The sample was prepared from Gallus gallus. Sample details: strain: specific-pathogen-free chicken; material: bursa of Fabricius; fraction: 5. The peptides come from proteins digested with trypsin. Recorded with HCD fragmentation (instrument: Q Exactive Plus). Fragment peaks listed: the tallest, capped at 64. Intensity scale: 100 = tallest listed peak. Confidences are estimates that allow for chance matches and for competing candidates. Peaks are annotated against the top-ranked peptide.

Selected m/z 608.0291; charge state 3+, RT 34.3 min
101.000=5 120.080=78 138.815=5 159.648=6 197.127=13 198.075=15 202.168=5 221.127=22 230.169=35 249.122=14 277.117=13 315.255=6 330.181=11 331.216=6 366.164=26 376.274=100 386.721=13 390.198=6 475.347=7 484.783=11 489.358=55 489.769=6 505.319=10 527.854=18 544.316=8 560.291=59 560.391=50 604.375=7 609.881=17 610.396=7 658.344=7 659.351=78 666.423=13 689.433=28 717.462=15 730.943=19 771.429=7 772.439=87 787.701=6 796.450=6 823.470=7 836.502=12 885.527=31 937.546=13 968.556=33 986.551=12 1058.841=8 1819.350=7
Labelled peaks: {"120.08": "immonium F", "221.13": "TF-CO internal", "230.17": "tag ion", "249.12": "TF internal", "277.12": "FE internal", "331.22": "b1", "376.27": "y1", "489.36": "y2", "560.29": "b3", "560.39": "y3", "659.35": "b4", "689.43": "y4", "772.44": "b5", "836.50": "y5", "885.53": "b6", "937.55": "y6", "968.56": "b7-H2O", "986.55": "b7"}
Candidate: (tmt)-TNDVLLTFEALK(tmt) (99%)
PTMs: a TMT 6/10/11-plex tag on the N-terminus and a TMT 6/10/11-plex tag on K12
Elemental formula: C78[13C]8H142N16[15N]2O24
Calculated mass: 1821.0653 Da
Backbone bonds with an ion: 10 of 11
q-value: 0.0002
Protein: DDB1- and CUL4-associated factor 1 (DCAF1, A0A8V1A7P9)
Location: 362-373
Precursor neutral mass: 1821.065 Da
Order taken from the database: N2-D3